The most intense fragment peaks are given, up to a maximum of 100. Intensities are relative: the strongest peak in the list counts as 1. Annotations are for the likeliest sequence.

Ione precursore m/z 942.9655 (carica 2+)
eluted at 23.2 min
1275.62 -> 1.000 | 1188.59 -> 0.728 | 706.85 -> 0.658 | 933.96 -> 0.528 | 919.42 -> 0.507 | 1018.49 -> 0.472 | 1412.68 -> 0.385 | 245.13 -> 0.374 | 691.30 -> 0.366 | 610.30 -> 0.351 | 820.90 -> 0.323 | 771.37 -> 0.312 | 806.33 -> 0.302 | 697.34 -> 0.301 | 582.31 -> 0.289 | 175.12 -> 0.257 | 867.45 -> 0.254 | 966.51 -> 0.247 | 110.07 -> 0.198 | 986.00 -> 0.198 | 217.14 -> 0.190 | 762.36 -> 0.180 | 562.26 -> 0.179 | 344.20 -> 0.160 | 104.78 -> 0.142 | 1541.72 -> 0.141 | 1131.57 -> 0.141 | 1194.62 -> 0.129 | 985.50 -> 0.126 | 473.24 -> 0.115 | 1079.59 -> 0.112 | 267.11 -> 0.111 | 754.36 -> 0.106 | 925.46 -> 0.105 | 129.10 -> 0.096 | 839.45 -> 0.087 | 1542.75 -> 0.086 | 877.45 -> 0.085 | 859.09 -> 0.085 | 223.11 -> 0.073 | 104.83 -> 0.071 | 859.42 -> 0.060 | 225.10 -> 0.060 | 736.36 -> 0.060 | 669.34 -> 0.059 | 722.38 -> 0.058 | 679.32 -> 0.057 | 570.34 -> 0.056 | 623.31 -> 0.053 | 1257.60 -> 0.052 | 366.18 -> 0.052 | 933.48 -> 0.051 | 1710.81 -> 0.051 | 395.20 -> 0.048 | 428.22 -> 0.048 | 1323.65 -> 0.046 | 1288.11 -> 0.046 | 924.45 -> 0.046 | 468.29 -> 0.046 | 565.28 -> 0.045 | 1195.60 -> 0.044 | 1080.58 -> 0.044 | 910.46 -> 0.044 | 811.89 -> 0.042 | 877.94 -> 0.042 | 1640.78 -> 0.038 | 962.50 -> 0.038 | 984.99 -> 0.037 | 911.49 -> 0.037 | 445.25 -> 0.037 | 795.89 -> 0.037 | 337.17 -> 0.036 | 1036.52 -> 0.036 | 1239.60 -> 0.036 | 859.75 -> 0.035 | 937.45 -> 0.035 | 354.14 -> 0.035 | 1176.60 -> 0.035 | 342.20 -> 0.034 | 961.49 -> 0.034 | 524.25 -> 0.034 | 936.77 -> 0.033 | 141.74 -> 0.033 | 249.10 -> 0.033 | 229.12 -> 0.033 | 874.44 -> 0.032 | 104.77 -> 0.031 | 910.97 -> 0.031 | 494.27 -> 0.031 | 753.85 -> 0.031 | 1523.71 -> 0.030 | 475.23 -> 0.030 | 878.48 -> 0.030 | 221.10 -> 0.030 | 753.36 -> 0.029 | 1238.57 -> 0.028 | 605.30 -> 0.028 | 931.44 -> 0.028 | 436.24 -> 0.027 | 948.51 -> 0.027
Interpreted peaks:
- immonium H, 110.07
- y1, 175.12
- a2, 217.14
- int HS, 225.10
- int VE, 229.12
- b2, 245.13
- int EH-18, 249.10
- int EH, 267.11
- int LVE, 342.20
- b3, 344.20
- int EHS, 354.14
- int VEH, 366.18
- int HSGL, 395.20
- b4, 473.24
- y4, 475.23
- y5, 562.26
- a5, 582.31
- b5, 610.30
- a6, 669.34
- b6-18, 679.32
- y6, 691.30
- b6, 697.34
- y13^2+, 706.85
- b7, 754.36
- y14-18^2+, 762.36
- y14^2+, 771.37
- y7, 806.33
- y15-18^2+, 811.89
- y15^2+, 820.90
- a8, 839.45
- b8, 867.45
- y8, 919.42
- prec-18^2+, 933.96
- b9-18, 948.51
- b9, 966.51
- y9, 1018.49
- b10, 1079.59
- y10, 1131.57
- y11, 1188.59
- b11, 1194.62
- y12-18, 1257.60
- y12, 1275.62
- y13, 1412.68
- y14-18, 1523.71
- y14, 1541.72
- b16, 1710.81
Possible identities:
* MLVEHSGLVIDESNADR	near certain, 99%
Monoisotopic mass: 1883.9047 Da; Mass error: +6.2 ppm; Protein match: 3-oxoacyl-[acyl-carrier-protein] synthase 2 (fabF, Q72CS9); Location: 84-100; Species: Nitratidesulfovibrio vulgaris; Observed mass: 1883.916 Da

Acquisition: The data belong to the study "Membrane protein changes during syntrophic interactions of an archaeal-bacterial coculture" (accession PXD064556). The study covers Nitratidesulfovibrio vulgaris str. Hildenborough and Methanococcus maripaludis S2. Recorded for this sample: material: whole cells; medium: CCMA medium, anaerobic, 37 °C; time: stationary phase. Proteolytic enzyme: trypsin. Spectra from Orbitrap Exploris 480, fragmentation method HCD.